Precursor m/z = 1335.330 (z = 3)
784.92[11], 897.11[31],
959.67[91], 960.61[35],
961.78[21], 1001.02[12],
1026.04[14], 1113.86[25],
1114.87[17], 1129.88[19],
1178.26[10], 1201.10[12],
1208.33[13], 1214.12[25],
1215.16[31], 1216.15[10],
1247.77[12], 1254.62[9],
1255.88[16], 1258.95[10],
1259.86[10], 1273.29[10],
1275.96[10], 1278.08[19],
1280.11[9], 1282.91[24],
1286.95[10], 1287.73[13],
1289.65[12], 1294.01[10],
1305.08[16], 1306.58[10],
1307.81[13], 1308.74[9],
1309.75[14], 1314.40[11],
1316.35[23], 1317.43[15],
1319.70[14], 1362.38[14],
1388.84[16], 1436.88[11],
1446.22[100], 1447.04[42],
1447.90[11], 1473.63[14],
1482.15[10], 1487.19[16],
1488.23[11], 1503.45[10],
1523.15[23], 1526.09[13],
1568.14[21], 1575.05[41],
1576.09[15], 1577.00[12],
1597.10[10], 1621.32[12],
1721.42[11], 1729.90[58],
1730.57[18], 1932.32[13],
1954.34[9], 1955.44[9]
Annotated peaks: 959.67 y9, 1129.88 y11 +AV, 1568.14 y15, 897.11 y17++ +PQ, 1446.22 y27++, 1729.90 y32++, 1113.86 b10, 1597.10 b15, 1954.34 b18 +EEV, 1258.95 y12 or b23-H2O++, 960.61 y9 isotope, 1114.87 b10 isotope, 1955.44 b18 isotope
Peptide candidates:
- FDLAVPVEELPQSGNEEVQ(+0.98)EPQPVLEAVPEASEEAVK (45%)
- FDLAVPVEELPQSGNEEVQEPQ(+0.98)PVLEAVPEASEEAVK (15%)
- FDLAVPVEELPQ(+0.98)SGNEEVQEPQPVLEAVPEASEEAVK (10%)
- FDLAVPVEELPQSGN(+0.98)EEVQEPQPVLEAVPEASEEAVK (5%)
- other (25%)
Neutral mass: 4002.968 Da

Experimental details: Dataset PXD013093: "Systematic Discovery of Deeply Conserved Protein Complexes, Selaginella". The sample comes from Selaginella moellendorffii. Sample conditions: run type: fraction series; material: green tissue; extract: native protein extract, size exclusion chromatography; fraction: SEC fraction 05. For digestion, trypsin was used. Data acquired on Orbitrap Fusion Lumos. The fragment scans are low resolution (about ±0.5 m/z).